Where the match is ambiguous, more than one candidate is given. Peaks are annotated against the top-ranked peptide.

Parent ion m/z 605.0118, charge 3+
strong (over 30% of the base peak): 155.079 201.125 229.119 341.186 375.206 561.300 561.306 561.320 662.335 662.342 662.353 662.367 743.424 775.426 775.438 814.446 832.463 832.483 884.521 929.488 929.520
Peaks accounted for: 201.125 a(2), 229.119 b(2), 375.206 y(3), 561.300 y(5), 662.342 y(6), 743.424 y(14)++, 775.426 y(7), 814.446 y(8)-H2O, 832.463 y(8), 884.521 b(8), 929.520 y(9)
Rank 1: LDVSKLDLPGLTSVAER [firm]
Modified residues: none
Elemental formula: C79H137N21O27
Precursor mass error: +7.9 ppm
Bonds covered: 8 of 16
Source protein: LciB (Pmp1, Q0ZAI6)
Position in protein: 252-268
Measured neutral mass: 1812.014 Da
Order taken from the database: L1-D2, S4-L8, S13-V14, A15-R17

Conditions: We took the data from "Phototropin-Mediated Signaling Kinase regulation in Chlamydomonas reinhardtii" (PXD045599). Taxon: Chlamydomonas reinhardtii. The digesting enzyme was trypsin. Instrument of acquisition: TripleTOF 5600.